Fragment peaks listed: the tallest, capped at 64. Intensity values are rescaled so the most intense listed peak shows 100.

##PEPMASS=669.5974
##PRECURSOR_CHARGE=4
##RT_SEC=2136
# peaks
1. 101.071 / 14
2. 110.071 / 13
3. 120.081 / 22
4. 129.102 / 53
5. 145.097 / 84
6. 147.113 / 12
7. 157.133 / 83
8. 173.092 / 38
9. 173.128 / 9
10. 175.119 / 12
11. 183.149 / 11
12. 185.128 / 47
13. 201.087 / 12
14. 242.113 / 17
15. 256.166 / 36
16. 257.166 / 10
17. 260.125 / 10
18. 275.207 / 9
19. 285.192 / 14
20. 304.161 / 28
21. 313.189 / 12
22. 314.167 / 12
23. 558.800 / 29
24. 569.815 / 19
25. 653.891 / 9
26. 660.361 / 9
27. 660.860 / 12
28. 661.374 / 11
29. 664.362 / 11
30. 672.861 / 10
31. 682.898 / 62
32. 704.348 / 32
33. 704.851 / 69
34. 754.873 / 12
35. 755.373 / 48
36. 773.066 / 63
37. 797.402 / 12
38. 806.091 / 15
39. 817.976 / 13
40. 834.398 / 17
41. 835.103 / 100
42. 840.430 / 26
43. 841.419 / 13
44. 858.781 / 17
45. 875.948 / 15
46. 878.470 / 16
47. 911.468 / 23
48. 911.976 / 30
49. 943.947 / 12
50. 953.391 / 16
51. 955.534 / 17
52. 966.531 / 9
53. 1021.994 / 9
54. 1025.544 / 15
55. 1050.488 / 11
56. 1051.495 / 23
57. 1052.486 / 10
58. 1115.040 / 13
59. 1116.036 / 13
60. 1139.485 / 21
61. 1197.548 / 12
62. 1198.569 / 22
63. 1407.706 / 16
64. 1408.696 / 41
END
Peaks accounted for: imm(Q) = 101.07, imm(F) = 120.08, y1-H2O = 129.10, a2 = 145.10, y1 = 147.11, b2 = 173.09, b3-H2O = 242.11, b3 = 260.13, y2 = 275.21, y11++ = 682.90, y19+++ = 773.07, y20+++ = 806.09, b15++ = 834.40, y21+++ = 835.10, y22+++ = 858.78, y7-NH3 = 878.47
Peptide matches: {"TASVPNRGCYFDLRSIYDTIQKK": 0.90}
Modified residues: none
Formula: C118H187N33O36S
Mass error: +2.5 ppm
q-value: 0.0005
Protein: Alanine--glyoxylate transaminase (Amuc_0703, B2UQ05)
Protein positions: 208-230
Organism: Akkermansia muciniphila
Residues whose order the peaks leave open: P5-D12, L13-S15, I16-Q21

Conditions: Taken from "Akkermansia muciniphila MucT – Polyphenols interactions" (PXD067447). The material is from Akkermansia muciniphila ATCC BAA-835. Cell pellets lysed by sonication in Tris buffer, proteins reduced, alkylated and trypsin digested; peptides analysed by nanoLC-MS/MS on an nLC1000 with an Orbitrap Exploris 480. Sample details: strain: MucT (ATCC BAA-835); material: cells; medium: basal medium; treatment: vehicle control; time: 12 h. Enzyme: trypsin. These are HCD spectra acquired on Orbitrap Exploris 480.